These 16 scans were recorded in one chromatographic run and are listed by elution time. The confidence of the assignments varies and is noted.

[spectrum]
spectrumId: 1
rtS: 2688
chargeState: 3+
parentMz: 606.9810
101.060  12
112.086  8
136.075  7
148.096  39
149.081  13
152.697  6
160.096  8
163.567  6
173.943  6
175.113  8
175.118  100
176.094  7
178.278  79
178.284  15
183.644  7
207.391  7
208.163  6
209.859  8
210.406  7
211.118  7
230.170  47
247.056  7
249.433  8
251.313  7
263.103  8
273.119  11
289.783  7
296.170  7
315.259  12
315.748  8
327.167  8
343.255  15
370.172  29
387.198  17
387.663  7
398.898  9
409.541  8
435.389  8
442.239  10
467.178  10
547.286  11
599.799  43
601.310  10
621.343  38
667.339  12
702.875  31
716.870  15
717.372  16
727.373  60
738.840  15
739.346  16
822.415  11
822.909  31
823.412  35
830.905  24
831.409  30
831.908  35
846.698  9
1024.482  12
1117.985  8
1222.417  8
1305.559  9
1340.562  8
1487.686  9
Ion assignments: 175.118 is y1 +R, 387.198 is y3 +PD, 727.373 is y7, 442.239 is y8++ +R, 599.799 is y11++ +NSN, 738.840 is y13++ +YD, 343.255 is b1 +[TMT6plex]-I, 621.343 is b3 +YD, 822.415 is b5 +NS, 667.339 is b10++, 716.870 is b11++ +V, 822.909 is b13++ +PD, 273.119 is y2-NH3, 370.172 is y3-NH3, 717.372 is b4-H2O, 315.259 is a1, 601.310 is prec-NH3+++, 112.086 is imm(R-NH3), 136.075 is imm(Y), 230.170 is tag ion, 739.346 is y13++ isotope, 823.412 is b13++ isotope
Candidates: {"[TMT6plex]-IYDNSNRPSGVPDR": 0.99}

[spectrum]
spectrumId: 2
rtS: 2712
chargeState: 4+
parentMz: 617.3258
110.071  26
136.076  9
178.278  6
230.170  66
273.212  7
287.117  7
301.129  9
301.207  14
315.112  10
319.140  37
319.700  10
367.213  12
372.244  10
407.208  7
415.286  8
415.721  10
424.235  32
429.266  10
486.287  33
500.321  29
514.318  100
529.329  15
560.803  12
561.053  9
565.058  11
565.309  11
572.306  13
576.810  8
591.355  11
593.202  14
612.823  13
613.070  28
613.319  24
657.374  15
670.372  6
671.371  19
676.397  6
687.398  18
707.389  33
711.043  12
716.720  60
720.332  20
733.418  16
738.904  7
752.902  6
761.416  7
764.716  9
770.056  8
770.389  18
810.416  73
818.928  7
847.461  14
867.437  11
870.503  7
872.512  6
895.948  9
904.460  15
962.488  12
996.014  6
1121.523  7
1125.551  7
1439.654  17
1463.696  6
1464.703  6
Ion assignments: no ion series assigned
Candidates: no confident match

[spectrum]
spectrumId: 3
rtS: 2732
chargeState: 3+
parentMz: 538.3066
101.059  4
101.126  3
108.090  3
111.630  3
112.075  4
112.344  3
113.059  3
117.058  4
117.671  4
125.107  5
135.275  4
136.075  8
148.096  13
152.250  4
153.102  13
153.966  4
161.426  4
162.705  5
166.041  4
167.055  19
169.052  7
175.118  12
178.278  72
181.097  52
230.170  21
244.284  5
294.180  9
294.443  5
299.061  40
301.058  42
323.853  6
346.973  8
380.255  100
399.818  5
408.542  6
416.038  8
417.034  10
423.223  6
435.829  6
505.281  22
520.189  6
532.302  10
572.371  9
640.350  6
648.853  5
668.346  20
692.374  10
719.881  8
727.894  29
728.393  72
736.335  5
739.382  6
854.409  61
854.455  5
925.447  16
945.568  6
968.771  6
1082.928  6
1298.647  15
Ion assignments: 175.118 is y1 +R, 380.255 is y5++, 945.568 is y7 +AD, 648.853 is y10++ +TSY, 505.281 is b3 +[TMT6plex]-STS, 668.346 is b4 +Y, 739.382 is b5 +A, 854.409 is b6 +D, 925.447 is b7 +A, 572.371 is y3-NH3, 640.350 is y10-NH3++, 532.302 is prec-H2O+++, 136.075 is imm(Y), 230.170 is tag ion
Candidates: {"[TMT6plex]-STSYADAVK[TMT6plex]GR": 0.99}

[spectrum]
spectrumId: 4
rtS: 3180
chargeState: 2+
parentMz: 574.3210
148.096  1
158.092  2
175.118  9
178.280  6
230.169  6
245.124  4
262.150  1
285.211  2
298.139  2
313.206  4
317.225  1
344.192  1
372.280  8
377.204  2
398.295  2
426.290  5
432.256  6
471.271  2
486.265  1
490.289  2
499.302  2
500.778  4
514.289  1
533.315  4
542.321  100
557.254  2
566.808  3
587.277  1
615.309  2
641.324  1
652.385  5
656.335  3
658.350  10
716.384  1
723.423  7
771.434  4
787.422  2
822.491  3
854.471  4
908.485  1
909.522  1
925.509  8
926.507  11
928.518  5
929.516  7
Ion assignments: 175.118 is y1 +R, 262.150 is y2 +S, 432.256 is y4 +AV, 658.350 is y6 +PE, 771.434 is y7 +I, 377.204 is b1 +[TMT6plex]-M[Oxidation], 490.289 is b2 +I, 716.384 is b4 +PE, 787.422 is b5 +A, 158.092 is y1-NH3, 245.124 is y2-NH3, 344.192 is y3-NH3, 641.324 is y6-NH3, 426.290 is b2-CH4SO, 652.385 is b4-CH4SO, 723.423 is b5-CH4SO, 822.491 is b6-CH4SO, 909.522 is b7-CH4SO, 542.321 is prec-CH4SO++, 230.169 is tag ion
Candidates: {"[TMT6plex]-M[Oxidation]IPEAVSR": 0.99}

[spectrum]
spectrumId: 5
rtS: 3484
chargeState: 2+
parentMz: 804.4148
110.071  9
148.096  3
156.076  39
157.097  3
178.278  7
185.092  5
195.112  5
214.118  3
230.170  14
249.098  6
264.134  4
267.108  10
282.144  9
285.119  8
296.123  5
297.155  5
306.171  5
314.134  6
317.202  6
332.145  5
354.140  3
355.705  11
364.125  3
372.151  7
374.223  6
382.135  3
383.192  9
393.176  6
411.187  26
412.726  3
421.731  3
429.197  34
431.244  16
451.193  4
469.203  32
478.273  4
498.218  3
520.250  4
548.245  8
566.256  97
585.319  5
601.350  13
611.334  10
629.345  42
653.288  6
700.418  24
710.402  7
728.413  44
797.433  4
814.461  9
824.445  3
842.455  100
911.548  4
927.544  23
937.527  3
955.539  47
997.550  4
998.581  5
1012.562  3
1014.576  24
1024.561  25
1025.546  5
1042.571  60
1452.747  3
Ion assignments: 156.076 is y1 +H, 285.119 is y2 +E, 372.151 is y3 +S, 469.203 is y4 +P, 566.256 is y5 +P, 653.288 is y6 +S, 317.202 is b1 +[TMT6plex]-S, 374.223 is b2 +G, 431.244 is b3 +G, 629.345 is b5 +PT, 728.413 is b6 +V, 842.455 is b7 +N, 955.539 is b8 +L, 1042.571 is b9 +S, 1452.747 is b13, 267.108 is y2-H2O, 354.140 is y3-H2O, 451.193 is y4-H2O, 548.245 is y5-H2O, 611.334 is b5-H2O, 710.402 is b6-H2O, 824.445 is b7-H2O, 937.527 is b8-H2O, 1024.561 is b9-H2O, 1025.546 is b9-NH3, 601.350 is a5, 700.418 is a6, 814.461 is a7, 927.544 is a8, 1014.576 is a9, 157.097 is int. SP-CO, 185.092 is int. SP, 195.112 is int. PP, 214.118 is int. VN, 264.134 is int. SPP-H2O, 282.144 is int. SPP, 296.123 is int. PSE-H2O, 314.134 is int. PSE, 411.187 is int. PPSE, 110.071 is imm(H), 230.170 is tag ion
Candidates: {"[TMT6plex]-SGGPTVNLSPPSEH": 0.99}

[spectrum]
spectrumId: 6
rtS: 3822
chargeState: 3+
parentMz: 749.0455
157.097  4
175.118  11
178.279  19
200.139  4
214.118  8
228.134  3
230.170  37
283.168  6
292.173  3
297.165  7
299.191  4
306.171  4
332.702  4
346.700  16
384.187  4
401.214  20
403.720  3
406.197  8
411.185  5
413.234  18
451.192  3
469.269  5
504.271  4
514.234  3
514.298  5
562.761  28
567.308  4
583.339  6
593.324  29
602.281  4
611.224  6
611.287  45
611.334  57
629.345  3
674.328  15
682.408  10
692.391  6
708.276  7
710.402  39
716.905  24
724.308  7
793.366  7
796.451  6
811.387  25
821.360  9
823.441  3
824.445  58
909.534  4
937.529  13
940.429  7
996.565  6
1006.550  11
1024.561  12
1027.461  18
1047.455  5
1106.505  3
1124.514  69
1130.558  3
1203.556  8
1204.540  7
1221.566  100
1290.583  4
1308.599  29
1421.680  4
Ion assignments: 175.118 is y1 +R, 401.214 is y3 +PE, 514.298 is y4 +I, 674.328 is y5 +C[Carbamidomethyl], 811.387 is y6 +H, 406.197 is y6++, 940.429 is y7 +E, 1027.461 is y8 +S, 514.234 is y8++, 1124.514 is y9 +P, 562.761 is y9++, 1221.566 is y10 +P, 611.287 is y10++, 1308.599 is y11 +S, 1421.680 is y12 +L, 299.191 is b1 +[TMT6plex]-S[Dehydrated], 413.234 is b3 +GG, 611.334 is b5 +PT, 710.402 is b6 +V, 824.445 is b7 +N, 937.529 is b8 +L, 1024.561 is b9 +S, 384.187 is y3-NH3, 1106.505 is y9-H2O, 1203.556 is y10-H2O, 1204.540 is y10-NH3, 602.281 is y10-H2O++, 1290.583 is y11-H2O, 593.324 is b5-H2O, 692.391 is b6-H2O, 1006.550 is b9-H2O, 583.339 is a5, 682.408 is a6, 796.451 is a7, 909.534 is a8, 996.565 is a9, 200.139 is int. NL-CO, 214.118 is int. VN, 228.134 is int. NL, 411.185 is int. PPSE, 451.192 is int. PSEH, 611.224 is int. PSEHC[Carbamidomethyl], 708.276 is int. PPSEHC[Carbamidomethyl], 724.308 is int. PSEHC[Carbamidomethyl]I, 230.170 is tag ion
Candidates: {"[TMT6plex]-S[Dehydrated]GGPTVNLSPPSEHC[Carbamidomethyl]IPER": 0.90}

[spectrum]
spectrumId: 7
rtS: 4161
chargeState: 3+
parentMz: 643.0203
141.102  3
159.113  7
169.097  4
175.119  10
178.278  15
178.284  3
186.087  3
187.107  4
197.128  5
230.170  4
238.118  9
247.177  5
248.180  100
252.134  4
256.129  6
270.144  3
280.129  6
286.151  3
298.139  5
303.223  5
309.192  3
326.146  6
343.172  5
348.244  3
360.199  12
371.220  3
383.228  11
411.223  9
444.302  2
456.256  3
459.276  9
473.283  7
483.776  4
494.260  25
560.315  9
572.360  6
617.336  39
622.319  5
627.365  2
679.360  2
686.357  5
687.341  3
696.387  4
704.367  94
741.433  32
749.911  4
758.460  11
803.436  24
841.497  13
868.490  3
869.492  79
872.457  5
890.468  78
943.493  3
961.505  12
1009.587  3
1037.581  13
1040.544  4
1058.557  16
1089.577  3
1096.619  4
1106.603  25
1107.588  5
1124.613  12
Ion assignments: 175.119 is y1 +R, 360.199 is y3 +GQ, 473.283 is y4 +L, 560.315 is y5 +S, 617.336 is y6 +G, 704.367 is y7 +S, 803.436 is y8 +V, 890.468 is y9 +S, 961.505 is y10 +A, 1058.557 is y11 +P, 741.433 is b5, 869.492 is b6 +Q, 1037.581 is b8 +PA, 1124.613 is b9 +S, 286.151 is y2-NH3, 343.172 is y3-NH3, 456.256 is y4-NH3, 686.357 is y7-H2O, 687.341 is y7-NH3, 872.457 is y9-H2O, 943.493 is y10-H2O, 1040.544 is y11-H2O, 1106.603 is b9-H2O, 1107.588 is b9-NH3, 841.497 is a6, 1009.587 is a8, 1096.619 is a9, 141.102 is int. PA-CO, 159.113 is int. SV-CO, 169.097 is int. PA, 186.087 is int. GQ, 187.107 is int. SV, 238.118 is int. PAS-H2O, 256.129 is int. PAS, 230.170 is tag ion
Candidates: {"[TMT6plex]-Q[Ammonia-loss]SVLTQPASVSGSLGQR": 0.40, "[TMT6plex]-QSVLTQ[Ammonia-loss]PASVSGSLGQR": 0.30}

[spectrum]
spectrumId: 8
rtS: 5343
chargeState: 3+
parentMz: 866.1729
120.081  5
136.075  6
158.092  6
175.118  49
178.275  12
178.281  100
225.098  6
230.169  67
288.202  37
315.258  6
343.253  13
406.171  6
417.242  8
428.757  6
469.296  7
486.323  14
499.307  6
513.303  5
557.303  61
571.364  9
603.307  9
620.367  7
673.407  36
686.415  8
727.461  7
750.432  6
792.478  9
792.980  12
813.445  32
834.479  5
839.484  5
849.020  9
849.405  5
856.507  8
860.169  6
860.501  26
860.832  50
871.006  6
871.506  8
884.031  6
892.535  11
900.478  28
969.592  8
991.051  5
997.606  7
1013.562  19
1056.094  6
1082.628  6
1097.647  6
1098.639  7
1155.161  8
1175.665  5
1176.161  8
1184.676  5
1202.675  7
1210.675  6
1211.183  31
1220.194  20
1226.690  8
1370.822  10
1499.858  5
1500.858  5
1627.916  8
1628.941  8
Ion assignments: 175.118 is y1 +R, 288.202 is y2 +L, 417.242 is y3 +E, 603.307 is y5 +GE, 813.445 is y7 +PL, 900.478 is y8 +S, 1013.562 is y9 +L, 1370.822 is y10 +K[TMT6plex], 1499.858 is y11 +E, 750.432 is y11++, 1627.916 is y12 +Q, 871.006 is y13++ +L, 1056.094 is y16++ +LQE, 486.323 is b2 +QK[TMT6plex], 727.461 is b4 +LQ, 856.507 is b5 +E, 428.757 is b5++, 969.592 is b6 +L, 1097.647 is b7 +Q, 1226.690 is b8 +E, 792.478 is b9++ +K[TMT6plex], 849.020 is b10++ +L, 892.535 is b11++ +S, 997.606 is b13++ +PL, 1155.161 is b16++ +GEE, 158.092 is y1-NH3, 991.051 is y15-NH3++, 469.296 is b2-NH3, 839.484 is b5-NH3, 884.031 is b11-NH3++, 860.169 is prec-H2O+++, 860.501 is prec-NH3+++, 230.169 is tag ion, 792.980 is b9++ isotope, 860.832 is prec-NH3+++ isotope, 871.506 is y13++ isotope, 1500.858 is y11 isotope
Candidates: {"QK[TMT6plex]LQELQEK[TMT6plex]LSPLGEELR": 0.99}

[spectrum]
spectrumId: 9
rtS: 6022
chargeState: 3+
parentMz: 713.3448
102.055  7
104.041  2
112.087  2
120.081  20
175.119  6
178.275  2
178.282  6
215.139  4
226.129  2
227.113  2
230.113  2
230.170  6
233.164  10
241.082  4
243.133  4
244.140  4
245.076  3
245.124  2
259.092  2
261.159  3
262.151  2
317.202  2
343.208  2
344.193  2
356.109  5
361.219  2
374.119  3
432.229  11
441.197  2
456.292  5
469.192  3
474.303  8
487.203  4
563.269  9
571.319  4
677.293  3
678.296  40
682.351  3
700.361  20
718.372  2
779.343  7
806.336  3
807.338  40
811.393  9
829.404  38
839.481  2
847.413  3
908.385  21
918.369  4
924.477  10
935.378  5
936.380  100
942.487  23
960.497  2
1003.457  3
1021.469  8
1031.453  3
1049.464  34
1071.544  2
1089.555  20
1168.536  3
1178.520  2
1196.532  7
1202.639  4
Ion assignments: no ion series assigned
Candidates: unidentified

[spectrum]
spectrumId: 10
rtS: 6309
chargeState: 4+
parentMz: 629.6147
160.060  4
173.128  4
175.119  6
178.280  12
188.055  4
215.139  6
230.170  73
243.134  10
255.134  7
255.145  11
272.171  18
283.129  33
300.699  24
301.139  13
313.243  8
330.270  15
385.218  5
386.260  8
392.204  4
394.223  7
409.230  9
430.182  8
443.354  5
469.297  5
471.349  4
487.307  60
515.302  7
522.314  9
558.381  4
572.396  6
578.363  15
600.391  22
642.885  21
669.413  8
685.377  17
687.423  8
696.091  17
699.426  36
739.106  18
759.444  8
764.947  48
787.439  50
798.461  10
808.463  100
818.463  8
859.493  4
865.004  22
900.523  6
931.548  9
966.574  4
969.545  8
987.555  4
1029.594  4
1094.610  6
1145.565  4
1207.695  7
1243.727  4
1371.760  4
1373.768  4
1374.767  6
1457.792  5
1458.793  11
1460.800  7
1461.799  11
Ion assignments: 175.119 is y1 +R, 272.171 is y2 +P, 409.230 is y3 +H, 522.314 is y4 +I, 685.377 is y5 +Y, 798.461 is y6 +I, 578.363 is y7++ +K[TMT6plex], 642.885 is y8++ +E, 699.426 is y9++ +L, 764.947 is y10++ +M, 808.463 is y11++ +S, 865.004 is y12++ +I, 787.439 is b4, 394.223 is b4++, 900.523 is b5 +I, 987.555 is b6 +S, 859.493 is b10++, 255.145 is y2-NH3, 392.204 is y3-NH3, 385.218 is b4-H2O++, 969.545 is b6-H2O, 759.444 is a4, 215.139 is int. IE-CO, 243.134 is int. IE, 443.354 is int. K[TMT6plex]I-CO, 469.297 is int. EK[TMT6plex]-H2O, 471.349 is int. K[TMT6plex]I, 487.307 is int. EK[TMT6plex], 600.391 is int. LEK[TMT6plex], 230.170 is tag ion
Candidates: {"[TMT6plex]-SIEK[Succinyl]ISMLEK[TMT6plex]IYIHPR": 0.90}

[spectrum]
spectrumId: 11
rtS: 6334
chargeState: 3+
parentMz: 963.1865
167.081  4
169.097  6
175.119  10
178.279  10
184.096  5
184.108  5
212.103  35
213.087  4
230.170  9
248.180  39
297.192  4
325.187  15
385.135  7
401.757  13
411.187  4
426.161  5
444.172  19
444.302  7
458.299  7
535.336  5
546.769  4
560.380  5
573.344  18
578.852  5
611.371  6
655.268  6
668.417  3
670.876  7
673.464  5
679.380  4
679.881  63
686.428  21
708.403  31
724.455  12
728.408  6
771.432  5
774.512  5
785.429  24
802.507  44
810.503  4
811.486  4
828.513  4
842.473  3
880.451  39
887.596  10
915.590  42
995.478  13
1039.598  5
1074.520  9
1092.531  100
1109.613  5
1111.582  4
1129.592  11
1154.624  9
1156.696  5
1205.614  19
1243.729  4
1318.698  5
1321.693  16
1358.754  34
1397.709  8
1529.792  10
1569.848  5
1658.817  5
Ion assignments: 175.119 is y1 +R, 708.403 is y6, 880.451 is y8 +GD, 995.478 is y9 +D, 1092.531 is y10 +P, 546.769 is y10++, 1205.614 is y11 +I, 1318.698 is y12 +I, 1529.792 is y14 +PN, 1074.520 is y10-H2O, 325.187 is int. PNI, 385.135 is int. PDGD, 444.172 is int. PGSSD, 230.170 is tag ion
Candidates: {"[TMT6plex]-ARTLEIPGSSDPNIIPDGDFSSLVR with an M+2 precursor": 0.90}

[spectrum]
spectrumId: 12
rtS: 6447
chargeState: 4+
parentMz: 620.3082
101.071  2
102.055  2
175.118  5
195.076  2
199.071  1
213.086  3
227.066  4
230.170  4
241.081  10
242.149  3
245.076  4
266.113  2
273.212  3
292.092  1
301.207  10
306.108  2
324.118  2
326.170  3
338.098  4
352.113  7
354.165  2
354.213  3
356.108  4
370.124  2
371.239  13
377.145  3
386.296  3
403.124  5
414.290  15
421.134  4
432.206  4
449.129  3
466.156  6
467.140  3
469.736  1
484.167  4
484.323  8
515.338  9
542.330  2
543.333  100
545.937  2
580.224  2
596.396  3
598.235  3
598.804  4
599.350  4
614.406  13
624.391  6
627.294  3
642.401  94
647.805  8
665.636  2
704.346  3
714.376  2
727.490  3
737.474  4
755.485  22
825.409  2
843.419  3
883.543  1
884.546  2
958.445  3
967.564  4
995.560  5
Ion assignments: 175.118 is y1 +R, 371.239 is y3 +PV, 484.323 is y4 +I, 599.350 is y5 +D, 714.376 is y6 +D, 843.419 is y7 +E, 958.445 is y8 +D, 301.207 is b1 +[TMT6plex]-A, 414.290 is b2 +L, 543.333 is b3 +E, 642.401 is b4 +V, 755.485 is b5 +L, 883.543 is b6 +Q, 354.213 is y3-NH3, 825.409 is y7-H2O, 624.391 is b4-H2O, 737.474 is b5-H2O, 273.212 is a1, 386.296 is a2, 515.338 is a3, 614.406 is a4, 727.490 is a5, 227.066 is int. ED-H2O, 242.149 is int. LQ, 245.076 is int. ED, 326.170 is int. DIP, 101.071 is imm(Q), 102.055 is imm(E), 230.170 is tag ion
Candidates: {"[TMT6plex]-ALEVLQEEDLIDEDDIPVR with a calcium ion in place of two protons (+37.947 Da) (unlocalised)": 0.90}

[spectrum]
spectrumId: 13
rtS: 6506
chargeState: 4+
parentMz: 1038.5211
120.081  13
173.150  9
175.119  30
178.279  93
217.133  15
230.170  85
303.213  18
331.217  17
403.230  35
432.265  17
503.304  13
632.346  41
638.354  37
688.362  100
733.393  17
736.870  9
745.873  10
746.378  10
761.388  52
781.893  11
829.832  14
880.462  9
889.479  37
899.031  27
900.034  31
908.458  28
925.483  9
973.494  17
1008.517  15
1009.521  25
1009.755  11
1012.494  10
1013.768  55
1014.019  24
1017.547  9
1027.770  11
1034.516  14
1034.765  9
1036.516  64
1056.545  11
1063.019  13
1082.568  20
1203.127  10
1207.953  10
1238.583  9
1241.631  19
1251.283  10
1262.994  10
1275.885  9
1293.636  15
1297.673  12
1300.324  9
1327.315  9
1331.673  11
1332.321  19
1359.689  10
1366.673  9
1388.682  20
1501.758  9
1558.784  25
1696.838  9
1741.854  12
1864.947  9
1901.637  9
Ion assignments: 175.119 is y1 +R, 403.230 is y2 +K[Succinyl], 889.479 is y6, 688.362 is y10++, 745.873 is y11++ +D, 331.217 is b1 +[TMT6plex]-T, 432.265 is b2 +T, 503.304 is b3 +A, 632.346 is b4 +E, 761.388 is b5 +E, 908.458 is b6 +F, 1036.516 is b7 +Q, 1388.682 is b21++, 736.870 is y11-H2O++, 1056.545 is b14-NH3++, 733.393 is a5, 880.462 is a6, 1008.517 is a7, 120.081 is imm(F), 230.170 is tag ion, 746.378 is y11++ isotope
Candidates: {"[TMT6plex]-TTAEEFQPFFNEK[TMT6plex]TFGAGEADC[Carbamidomethyl]GLRPLFEK[Succinyl]R": 0.40}

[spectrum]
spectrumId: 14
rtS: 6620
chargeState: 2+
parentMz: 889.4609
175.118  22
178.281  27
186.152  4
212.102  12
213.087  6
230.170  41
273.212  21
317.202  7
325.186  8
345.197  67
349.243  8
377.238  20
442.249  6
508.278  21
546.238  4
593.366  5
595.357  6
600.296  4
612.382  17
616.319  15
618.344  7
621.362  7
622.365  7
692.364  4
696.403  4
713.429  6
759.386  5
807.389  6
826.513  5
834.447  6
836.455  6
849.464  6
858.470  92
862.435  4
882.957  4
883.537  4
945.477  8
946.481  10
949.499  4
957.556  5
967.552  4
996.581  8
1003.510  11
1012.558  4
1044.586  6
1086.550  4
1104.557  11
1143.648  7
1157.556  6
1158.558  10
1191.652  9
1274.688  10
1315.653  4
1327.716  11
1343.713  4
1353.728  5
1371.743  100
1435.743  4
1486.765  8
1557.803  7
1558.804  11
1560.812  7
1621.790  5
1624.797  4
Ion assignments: 175.118 is y1 +R, 616.319 is y5, 945.477 is y8 +ISE, 1157.556 is y10 +PD, 377.238 is b1 +[TMT6plex]-F, 508.278 is b2 +M, 621.362 is b3 +I, 349.243 is a1, 593.366 is a3, 230.170 is tag ion, 946.481 is y8 isotope
Candidates: {"[TMT6plex]-FMIPDISEPGTWR": 0.75}

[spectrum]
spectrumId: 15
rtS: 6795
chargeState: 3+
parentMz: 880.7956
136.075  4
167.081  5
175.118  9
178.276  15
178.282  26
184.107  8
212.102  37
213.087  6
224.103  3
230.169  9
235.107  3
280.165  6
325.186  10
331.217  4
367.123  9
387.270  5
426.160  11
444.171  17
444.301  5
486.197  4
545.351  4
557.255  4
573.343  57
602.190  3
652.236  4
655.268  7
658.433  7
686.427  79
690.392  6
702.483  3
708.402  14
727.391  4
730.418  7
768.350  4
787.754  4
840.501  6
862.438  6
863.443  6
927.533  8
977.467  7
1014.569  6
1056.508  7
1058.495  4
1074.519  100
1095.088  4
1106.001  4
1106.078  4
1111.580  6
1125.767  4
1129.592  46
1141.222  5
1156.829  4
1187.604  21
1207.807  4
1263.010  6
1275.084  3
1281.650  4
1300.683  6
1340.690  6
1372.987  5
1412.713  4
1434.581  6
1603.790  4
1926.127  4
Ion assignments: 175.118 is y1 +R, 387.270 is y3 +LV, 708.402 is y6 +FSS, 862.438 is y8 +GD[Dehydrated], 977.467 is y9 +D, 1074.519 is y10 +P, 1187.604 is y11 +I, 1300.683 is y12 +I, 331.217 is b1 +[TMT6plex]-T, 444.301 is b2 +L, 573.343 is b3 +E, 686.427 is b4 +I, 840.501 is b6 +PG, 927.533 is b7 +S, 1014.569 is b8 +S, 1129.592 is b9 +D, 1340.690 is b11 +PN, 690.392 is y6-H2O, 1056.508 is y10-H2O, 1111.580 is b9-H2O, 545.351 is a3, 658.433 is a4, 184.107 is int. PN-CO, 212.102 is int. PN, 213.087 is int. DP, 235.107 is int. FS, 325.186 is int. PNI, 367.123 is int. PDGD[Dehydrated], 444.171 is int. PGSSD, 230.169 is tag ion
Candidates: {"[TMT6plex]-TLEIPGSSDPNIIPDGD[Dehydrated]FSSLVR": 0.70, "[TMT6plex]-TLEIPGSSDPNIIPD[Dehydrated]GDFSSLVR": 0.05, "[TMT6plex]-TLEIPGSSDPNIIPDGDFSS[Dehydrated]LVR": 0.05}

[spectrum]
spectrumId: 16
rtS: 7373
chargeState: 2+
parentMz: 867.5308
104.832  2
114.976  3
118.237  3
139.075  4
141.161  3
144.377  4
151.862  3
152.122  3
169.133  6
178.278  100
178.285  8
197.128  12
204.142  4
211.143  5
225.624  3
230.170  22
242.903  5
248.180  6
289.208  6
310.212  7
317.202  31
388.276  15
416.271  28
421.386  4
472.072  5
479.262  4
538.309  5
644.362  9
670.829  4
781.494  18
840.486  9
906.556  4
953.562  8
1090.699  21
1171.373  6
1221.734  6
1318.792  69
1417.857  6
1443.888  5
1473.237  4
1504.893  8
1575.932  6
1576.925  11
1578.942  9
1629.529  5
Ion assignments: 781.494 is y7, 1090.699 is y10 +PVL, 1221.734 is y11 +M, 1318.792 is y12 +P, 1417.857 is y13 +V, 317.202 is b1 +[TMT6plex]-S, 416.271 is b2 +V, 644.362 is b4 +PM, 840.486 is b6 +PV, 953.562 is b7 +L, 289.208 is a1, 388.276 is a2, 169.133 is int. VP-CO, 197.128 is int. VP, 211.143 is int. LP, 310.212 is int. PVL, 538.309 is int. PMPVL, 230.170 is tag ion
Candidates: {"[TMT6plex]-SVPMPVLPLPVLSR": 0.90}

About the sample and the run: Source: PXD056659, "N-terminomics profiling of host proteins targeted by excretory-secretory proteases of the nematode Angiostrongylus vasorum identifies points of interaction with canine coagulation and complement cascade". Species in the dataset: Canis lupus familiaris and Angiostrongylus vasorum. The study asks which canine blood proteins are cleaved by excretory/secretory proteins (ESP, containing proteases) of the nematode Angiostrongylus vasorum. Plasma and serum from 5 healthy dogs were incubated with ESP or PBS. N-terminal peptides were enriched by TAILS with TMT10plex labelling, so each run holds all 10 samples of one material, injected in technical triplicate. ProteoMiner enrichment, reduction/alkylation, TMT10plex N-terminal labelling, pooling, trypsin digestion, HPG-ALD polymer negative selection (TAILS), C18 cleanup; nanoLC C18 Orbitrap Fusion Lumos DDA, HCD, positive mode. Sample details: material: serum; health: healthy; tmt channels: Angiostrongylus vasorum ESP-treated and PBS control, 5 dogs each; extract: post-polymer N-terminal peptides (TAILS). The sample was digested using trypsin. Instrument: Orbitrap Fusion Lumos, HCD.